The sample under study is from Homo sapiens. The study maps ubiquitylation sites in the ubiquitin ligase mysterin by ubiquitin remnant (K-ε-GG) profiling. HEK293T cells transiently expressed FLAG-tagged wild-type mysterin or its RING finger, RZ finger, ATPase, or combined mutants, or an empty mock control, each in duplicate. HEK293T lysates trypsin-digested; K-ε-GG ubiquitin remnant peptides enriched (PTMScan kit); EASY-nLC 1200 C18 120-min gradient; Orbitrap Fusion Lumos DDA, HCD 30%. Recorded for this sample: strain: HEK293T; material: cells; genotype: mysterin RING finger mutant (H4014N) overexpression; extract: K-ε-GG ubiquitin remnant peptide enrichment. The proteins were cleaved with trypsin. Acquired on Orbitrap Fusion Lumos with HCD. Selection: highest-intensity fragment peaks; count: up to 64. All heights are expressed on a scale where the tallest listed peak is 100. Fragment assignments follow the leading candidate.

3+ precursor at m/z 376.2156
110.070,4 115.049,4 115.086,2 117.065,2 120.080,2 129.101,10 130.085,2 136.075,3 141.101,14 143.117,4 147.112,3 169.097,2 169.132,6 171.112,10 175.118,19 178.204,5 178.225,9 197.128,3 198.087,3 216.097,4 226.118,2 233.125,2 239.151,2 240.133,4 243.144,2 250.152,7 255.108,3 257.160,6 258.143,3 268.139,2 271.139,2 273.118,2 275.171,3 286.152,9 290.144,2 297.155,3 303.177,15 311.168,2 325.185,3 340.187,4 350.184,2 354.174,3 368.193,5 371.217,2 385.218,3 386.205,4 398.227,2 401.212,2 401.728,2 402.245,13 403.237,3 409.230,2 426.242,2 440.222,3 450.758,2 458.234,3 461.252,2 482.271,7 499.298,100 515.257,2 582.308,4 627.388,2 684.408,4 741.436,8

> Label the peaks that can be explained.
a2 143.12 | internal PV-CO 169.13 | b2 171.11 | y1 175.12 | internal PV 197.13 | internal SQ-H2O 198.09 | internal SQ 216.10 | b3-H2O 240.13 | y4(2+) 250.15 | internal GSQ-H2O 255.11 | b3 258.14 | internal GSQ 273.12 | y2-NH3 286.15 | y2 303.18 | internal PVQ 325.19 | b4-H2O 368.19 | y5(2+) 371.22 | y3-NH3 385.22 | b4 386.21 | y3 402.25 | internal SQK(+114.04)-H2O 440.22 | internal SQK(+114.04) 458.23 | y4-NH3 482.27 | y4 499.30 | internal GSQK(+114.04) 515.26 | y5 741.44

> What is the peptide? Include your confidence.
LGSQK(+114.04)PVQR [confident]

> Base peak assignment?
m/z 499.298 = y4; the last 4 residues (PVQR), charge 1+.

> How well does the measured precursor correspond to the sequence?
Computed m/z 376.2158, giving -0.4 ppm error.